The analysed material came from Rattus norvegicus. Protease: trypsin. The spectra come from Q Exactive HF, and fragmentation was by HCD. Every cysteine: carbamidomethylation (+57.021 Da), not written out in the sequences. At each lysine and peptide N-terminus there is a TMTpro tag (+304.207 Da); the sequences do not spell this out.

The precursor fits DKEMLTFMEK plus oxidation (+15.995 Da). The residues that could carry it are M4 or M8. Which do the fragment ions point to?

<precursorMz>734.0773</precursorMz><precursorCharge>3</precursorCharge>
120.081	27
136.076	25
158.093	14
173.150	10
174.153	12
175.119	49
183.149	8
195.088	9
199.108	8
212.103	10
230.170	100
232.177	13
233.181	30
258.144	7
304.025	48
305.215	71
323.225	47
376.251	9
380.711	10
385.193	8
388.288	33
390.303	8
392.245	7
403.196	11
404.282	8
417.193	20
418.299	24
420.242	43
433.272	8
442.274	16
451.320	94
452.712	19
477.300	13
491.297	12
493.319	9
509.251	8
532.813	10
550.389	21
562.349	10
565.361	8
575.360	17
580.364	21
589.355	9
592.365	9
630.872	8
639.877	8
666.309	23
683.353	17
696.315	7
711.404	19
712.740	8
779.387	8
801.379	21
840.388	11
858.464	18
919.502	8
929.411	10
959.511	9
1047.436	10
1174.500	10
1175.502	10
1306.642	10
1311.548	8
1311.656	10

Localization to M4 is in line with y3 at 711.404, y4 at 858.464 and y5 at 959.511; localization to M8 is not. The modification is assigned to M4: DKEM(ox)LTFMEK.

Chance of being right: 99%
What each peak is: Imm-F = 120.08, whole tag = 305.22, a1 = 392.25, b1 = 420.24, y1 = 451.32, b3²⁺ = 491.30, y2-H2O = 562.35, y2 = 580.36, y3 = 711.40, y4 = 858.46, y5 = 959.51